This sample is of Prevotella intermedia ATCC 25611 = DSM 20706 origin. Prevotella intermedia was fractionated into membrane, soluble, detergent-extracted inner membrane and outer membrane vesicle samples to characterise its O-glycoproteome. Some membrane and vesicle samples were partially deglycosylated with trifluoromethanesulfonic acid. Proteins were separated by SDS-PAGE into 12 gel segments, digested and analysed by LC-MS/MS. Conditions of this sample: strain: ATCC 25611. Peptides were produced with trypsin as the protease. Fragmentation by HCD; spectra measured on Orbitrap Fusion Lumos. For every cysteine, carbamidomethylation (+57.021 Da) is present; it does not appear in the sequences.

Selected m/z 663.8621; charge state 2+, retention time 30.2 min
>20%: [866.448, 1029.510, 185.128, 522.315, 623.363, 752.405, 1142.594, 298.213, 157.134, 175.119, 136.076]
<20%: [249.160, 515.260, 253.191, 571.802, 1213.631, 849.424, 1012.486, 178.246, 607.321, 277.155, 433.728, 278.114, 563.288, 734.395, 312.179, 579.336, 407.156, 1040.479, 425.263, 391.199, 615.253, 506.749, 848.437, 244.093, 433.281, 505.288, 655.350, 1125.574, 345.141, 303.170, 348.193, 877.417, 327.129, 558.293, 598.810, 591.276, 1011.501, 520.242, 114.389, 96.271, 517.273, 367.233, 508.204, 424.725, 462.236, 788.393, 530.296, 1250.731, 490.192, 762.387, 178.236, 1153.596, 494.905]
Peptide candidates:
  IALYNETPLHR	99%
Calculated monoisotopic mass: 1325.7092 Da; Precursor mass error: +0.3 ppm
Fragment matches:
136.076 Imm-Y
157.134 a2
175.119 y1
185.128 b2
244.093 internal-NE
249.160 internal-LY-CO
277.155 internal-LY
278.114 internal-YN
298.213 b3
312.179 y2
327.129 internal-NET-H2O
345.141 internal-NET
348.193 internal-ALY
391.199 internal-LYN
407.156 internal-YNE
424.725 y7-H2O(2+)
425.263 y3
433.728 y7(2+)
462.236 internal-ALYN
505.288 y4-NH3
506.749 y8-NH3(2+)
508.204 internal-YNET
515.260 y8(2+)
520.242 internal-LYNE
522.315 y4
558.293 b5-NH3
563.288 y9-NH3(2+)
571.802 y9(2+)
598.810 y10-NH3(2+)
607.321 y10(2+)
623.363 y5
655.350 parent-NH3(2+)
734.395 y6-H2O
752.405 y6
848.437 y7-H2O
849.424 y7-NH3
866.448 y7
1011.501 y8-H2O
1012.486 y8-NH3
1029.510 y8
1125.574 y9-NH3
1142.594 y9
1213.631 y10